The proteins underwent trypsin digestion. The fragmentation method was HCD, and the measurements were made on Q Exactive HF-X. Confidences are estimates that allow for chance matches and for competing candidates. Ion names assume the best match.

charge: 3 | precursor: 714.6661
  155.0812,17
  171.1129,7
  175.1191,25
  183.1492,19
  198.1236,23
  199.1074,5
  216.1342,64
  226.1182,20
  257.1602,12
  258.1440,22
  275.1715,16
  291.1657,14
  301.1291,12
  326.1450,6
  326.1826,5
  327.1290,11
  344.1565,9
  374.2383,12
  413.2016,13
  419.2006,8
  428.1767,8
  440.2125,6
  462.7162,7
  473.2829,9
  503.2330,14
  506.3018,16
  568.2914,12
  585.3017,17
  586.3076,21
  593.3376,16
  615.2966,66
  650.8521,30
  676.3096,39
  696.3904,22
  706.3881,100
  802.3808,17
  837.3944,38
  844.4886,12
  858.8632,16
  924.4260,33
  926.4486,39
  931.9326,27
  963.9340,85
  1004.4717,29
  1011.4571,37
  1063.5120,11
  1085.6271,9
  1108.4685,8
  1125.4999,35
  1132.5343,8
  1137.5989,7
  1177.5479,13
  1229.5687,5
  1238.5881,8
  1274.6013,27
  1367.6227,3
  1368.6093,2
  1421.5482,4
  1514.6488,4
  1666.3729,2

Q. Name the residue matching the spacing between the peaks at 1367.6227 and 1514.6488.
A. Peak-to-peak difference 147.0261; matches methionine (M) with oxidation, residue mass 147.0354.

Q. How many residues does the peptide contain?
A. 20 residues.

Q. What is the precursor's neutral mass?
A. It comes to 2140.976 Da, via (m/z − 1.00728) × 3.

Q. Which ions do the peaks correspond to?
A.
198.1236: b2-H2O+
199.1074: b2-NH3+
216.1342: b2+
291.1657: y3+
413.2016: internal PLSD
419.2006: y8++
462.7162: y9++
837.3944: y8+
858.8632: y16++
924.4260: y9+
931.9326: y18-CH4SO++
963.9340: y18++
1011.4571: y10+
1108.4685: y11-NH3+
1125.4999: y11+
1238.5881: y12+
1367.6227: y13+
1514.6488: y14+

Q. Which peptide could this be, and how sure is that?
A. {"SKPLSDM(ox)ELNSSSEDSKGSK": 0.99}
Apparently also in the isolation window: GPPNHHLGPMSER, charge 2, m/z 714.84; its peaks: b2+ 155.0812, y1+ 175.1191, b5+ 503.2330, y6+ 676.3096, y8+ 926.4486, y9+ 1063.5120, y10+ 1177.5479, y11+ 1274.6013